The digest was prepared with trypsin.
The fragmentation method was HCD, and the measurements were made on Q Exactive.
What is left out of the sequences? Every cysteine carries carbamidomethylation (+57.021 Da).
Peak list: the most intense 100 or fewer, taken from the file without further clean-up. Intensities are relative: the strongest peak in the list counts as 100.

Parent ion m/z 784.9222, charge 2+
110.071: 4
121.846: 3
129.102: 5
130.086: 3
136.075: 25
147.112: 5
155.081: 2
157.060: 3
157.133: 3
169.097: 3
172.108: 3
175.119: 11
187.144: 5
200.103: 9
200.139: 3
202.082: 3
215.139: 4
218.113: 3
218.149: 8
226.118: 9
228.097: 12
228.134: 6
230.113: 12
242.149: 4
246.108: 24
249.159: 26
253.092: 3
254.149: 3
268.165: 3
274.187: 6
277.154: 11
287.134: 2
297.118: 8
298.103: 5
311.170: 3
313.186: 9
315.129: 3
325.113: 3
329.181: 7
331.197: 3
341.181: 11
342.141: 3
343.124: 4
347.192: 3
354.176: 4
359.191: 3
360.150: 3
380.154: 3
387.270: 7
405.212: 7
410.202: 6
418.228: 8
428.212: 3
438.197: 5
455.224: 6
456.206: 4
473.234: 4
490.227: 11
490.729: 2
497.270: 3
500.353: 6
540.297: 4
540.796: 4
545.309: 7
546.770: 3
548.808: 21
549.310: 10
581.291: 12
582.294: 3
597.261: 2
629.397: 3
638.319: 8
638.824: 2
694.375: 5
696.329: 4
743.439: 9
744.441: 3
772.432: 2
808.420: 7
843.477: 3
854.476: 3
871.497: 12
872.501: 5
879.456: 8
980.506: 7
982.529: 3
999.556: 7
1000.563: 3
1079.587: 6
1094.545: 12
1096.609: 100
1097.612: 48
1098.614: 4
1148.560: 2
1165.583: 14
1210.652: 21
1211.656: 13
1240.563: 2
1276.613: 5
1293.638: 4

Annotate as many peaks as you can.
1096.609 y9 | 1097.612 y9 M+1 | 246.108 b3 | 1210.652 y10 | 548.808 y9(2+) | 1211.656 y10 M+1 | 871.497 y7 | 228.097 b3-H2O | 175.119 y1 | 341.181 b4-H2O | 549.310 y9(2+) M+1 | 226.118 internal PQ | 743.439 y6 | 387.270 y3 | 999.556 y8 | 329.181 internal TLN | 455.224 b5-H2O | 274.187 y2 | 500.353 y4 | 228.134 internal LN | 1079.587 y9-NH3 | 872.501 y7 M+1 | 187.144 internal TL-CO | 540.297 y9-NH3(2+) | 456.206 b5-NH3 | 473.234 b5 | 540.796 y9-NH3(2+) M+1 | 215.139 internal TL | 354.176 internal PQQ | 1098.614 y9 M+2 | 982.529 y8-NH3 | 744.441 y6 M+1 | 359.191 b4 | 629.397 y5 | 854.476 y7-NH3 | 218.113 a3 | 331.197 a4 | 1000.563 y8 M+1 | 200.139 internal LN-CO | 311.170 internal TLN-H2O | 597.261 internal PQQNE

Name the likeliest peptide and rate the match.
SGTLNPQQNEIIVR [0.99]